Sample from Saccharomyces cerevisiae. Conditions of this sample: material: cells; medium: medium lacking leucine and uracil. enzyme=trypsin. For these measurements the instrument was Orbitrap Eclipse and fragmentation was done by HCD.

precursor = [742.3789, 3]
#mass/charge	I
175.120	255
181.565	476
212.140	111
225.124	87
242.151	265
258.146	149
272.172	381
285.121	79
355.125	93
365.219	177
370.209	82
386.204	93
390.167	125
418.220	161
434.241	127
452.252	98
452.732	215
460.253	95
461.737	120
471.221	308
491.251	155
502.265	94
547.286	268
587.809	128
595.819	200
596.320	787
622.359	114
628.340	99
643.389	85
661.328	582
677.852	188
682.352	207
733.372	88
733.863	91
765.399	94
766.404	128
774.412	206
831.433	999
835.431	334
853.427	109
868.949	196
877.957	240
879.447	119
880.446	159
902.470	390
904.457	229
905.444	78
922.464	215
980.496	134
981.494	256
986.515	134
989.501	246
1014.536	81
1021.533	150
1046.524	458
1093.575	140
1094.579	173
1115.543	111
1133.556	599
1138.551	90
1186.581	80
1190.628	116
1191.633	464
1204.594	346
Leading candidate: LQNDPPK(ac)SVASGSAGLNSK(ac)DR
Confidence: 90%
Next best: none found
Precursor error: +2.9 ppm
Intensity explained: 58%
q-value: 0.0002
Residues the ladder does not order: L1-Q2, N3-D4, P5-K7, K19-D20
Fragment annotation:
175.120,y1+
225.124,b2-NH3+
242.151,b2+
258.146,internal K(ac)S
365.219,internal PPK(ac)
418.220,b7++
452.252,internal PPK(ac)S
452.732,b8-H2O++
460.253,y3+
461.737,b8++
471.221,b4+
502.265,b9-H2O++
547.286,y4+
622.359,internal PPK(ac)SVA
661.328,y5+
774.412,y6+
831.433,y7+
835.431,b7+
868.949,y17-H2O++
877.957,y17++
902.470,y8+
904.457,b8-H2O+
905.444,b8-NH3+
922.464,b8+
989.501,y9+
1021.533,b9+
1046.524,y10+
1115.543,y11-H2O+
1133.556,y11+
1186.581,y12-H2O+
1204.594,y12+